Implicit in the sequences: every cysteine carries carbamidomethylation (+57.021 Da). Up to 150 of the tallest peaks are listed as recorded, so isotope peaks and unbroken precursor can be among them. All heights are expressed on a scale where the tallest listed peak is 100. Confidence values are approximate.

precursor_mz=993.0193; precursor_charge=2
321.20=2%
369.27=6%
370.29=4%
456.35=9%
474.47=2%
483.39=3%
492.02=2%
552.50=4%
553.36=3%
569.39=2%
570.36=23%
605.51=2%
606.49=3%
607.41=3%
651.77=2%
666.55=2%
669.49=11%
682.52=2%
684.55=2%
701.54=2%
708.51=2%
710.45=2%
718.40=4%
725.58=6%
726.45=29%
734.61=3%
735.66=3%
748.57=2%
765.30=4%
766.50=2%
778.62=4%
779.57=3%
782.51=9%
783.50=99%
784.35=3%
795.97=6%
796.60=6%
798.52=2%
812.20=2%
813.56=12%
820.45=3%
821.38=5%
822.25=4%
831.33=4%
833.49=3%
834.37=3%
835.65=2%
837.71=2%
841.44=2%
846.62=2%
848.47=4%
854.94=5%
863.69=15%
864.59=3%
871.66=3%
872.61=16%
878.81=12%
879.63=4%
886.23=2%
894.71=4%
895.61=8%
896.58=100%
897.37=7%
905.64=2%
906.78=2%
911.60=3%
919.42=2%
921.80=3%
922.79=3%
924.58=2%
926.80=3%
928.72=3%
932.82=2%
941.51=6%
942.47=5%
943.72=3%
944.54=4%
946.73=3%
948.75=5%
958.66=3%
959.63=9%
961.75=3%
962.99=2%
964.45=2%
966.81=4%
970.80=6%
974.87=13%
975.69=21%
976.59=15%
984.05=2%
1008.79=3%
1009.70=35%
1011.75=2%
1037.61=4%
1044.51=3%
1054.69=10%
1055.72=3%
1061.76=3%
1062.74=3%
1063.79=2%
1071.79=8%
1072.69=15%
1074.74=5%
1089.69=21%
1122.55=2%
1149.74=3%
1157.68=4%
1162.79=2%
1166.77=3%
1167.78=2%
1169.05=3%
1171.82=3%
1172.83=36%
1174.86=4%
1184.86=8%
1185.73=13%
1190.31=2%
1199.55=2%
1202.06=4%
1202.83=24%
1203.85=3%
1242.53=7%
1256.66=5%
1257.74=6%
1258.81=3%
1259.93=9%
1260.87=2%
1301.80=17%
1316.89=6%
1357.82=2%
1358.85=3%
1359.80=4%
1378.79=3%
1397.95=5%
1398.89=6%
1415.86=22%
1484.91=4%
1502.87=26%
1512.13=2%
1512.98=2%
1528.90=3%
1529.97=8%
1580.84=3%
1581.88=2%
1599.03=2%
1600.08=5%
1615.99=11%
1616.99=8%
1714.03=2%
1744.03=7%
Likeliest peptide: LQQLSNEYILGGVNSPSR[+10.0083] (prob. 99%)
PTMs: a heavy SILAC label on R18 | Chemical formula: C79[13C]6H139N21[15N]4O29 | Backbone bonds with an ion: 13 of 17 | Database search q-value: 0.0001 | Protein's organism: Staphylococcus aureus | Observed mass: 1984.024 Da | Residues whose order the peaks leave open: L1-Q2, S5-N6, V13-N14, S17-R18
What each peak is: 369.27 (y3), 456.35 (y4), 483.39 (b4), 570.36 (y5 or b5), 666.55 (b6-H2O), 669.49 (y6), 684.55 (b6), 726.45 (y7), 783.50 (y8), 784.35 (y8 13C), 813.56 (b7), 863.69 (y16-H2O(2+)), 872.61 (y16(2+)), 896.58 (y9), 958.66 (b8-H2O), 959.63 (b8-NH3), 976.59 (b8), 1009.70 (y10), 1072.69 (b9-NH3), 1089.69 (b9), 1172.83 (y11), 1184.86 (b10-H2O), 1185.73 (b10-NH3), 1202.83 (b10), 1203.85 (b10 13C), 1259.93 (b11), 1260.87 (b11 13C), 1301.80 (y12), 1316.89 (b12), 1415.86 (y13 or b13), 1484.91 (y14-H2O), 1502.87 (y14), 1529.97 (b14), 1615.99 (y15), 1616.99 (b15), 1714.03 (b16), 1744.03 (y16)

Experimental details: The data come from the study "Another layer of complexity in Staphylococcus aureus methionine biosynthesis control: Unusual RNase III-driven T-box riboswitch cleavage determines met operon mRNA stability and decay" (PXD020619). Source species: Staphylococcus aureus subsp. aureus str. Newman. Protease for the digest: trypsin. Fragmented by CID. The fragment scans are low resolution (about ±0.5 m/z).